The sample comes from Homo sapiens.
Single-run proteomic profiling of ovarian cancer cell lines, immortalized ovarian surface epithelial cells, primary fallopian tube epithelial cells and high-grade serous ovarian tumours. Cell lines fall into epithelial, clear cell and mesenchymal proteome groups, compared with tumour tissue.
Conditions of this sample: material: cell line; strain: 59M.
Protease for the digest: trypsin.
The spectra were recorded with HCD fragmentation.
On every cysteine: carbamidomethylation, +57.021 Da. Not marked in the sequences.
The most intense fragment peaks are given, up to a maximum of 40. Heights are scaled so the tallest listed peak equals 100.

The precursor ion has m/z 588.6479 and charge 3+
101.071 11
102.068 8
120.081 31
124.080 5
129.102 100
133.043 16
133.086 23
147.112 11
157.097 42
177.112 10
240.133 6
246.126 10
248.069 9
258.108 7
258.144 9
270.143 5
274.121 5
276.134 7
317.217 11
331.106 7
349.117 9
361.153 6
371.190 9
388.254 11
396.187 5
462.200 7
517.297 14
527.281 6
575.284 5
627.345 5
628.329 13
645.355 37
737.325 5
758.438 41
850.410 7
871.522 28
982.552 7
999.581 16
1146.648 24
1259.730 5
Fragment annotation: 147.112 y1+ +K; 317.217 y3+ +GI; 388.254 y4+ +A; 517.297 y5+ +E; 645.355 y6+ +Q; 758.438 y7+ +L; 871.522 y8+ +L; 999.581 y9+ +Q; 1146.648 y10+ +F; 1259.730 y11+ +I; 157.097 b1+ +(carb)-I; 258.144 b2+ +T; 627.345 y6-H2O+; 628.329 y6-NH3+; 982.552 y9-NH3+; 240.133 b2-H2O+; 129.102 a1+; 246.126 CI-CO internal; 248.069 SC internal; 258.108 QE internal; 274.121 CI internal; 276.134 FQ internal; 331.106 TSC-H2O internal; 349.117 TSC internal; 361.153 SCI internal; 371.190 LQE internal; 462.200 TSCI internal; 101.071 imm Q; 120.081 imm F; 133.043 imm C(cam)
Plausible peptides:
1) (carb)-ITSCIFQLLQEAGIK (confidence 99%)
Matched intensity: 87%
Protein: Bifunctional phosphoribosylaminoimidazole carboxylase/phosphoribosylaminoimidazole succinocarboxamide synthetase (PAICS, P22234)
Organism: Homo sapiens
Order not shown by the fragments: S3-C4, G13-I14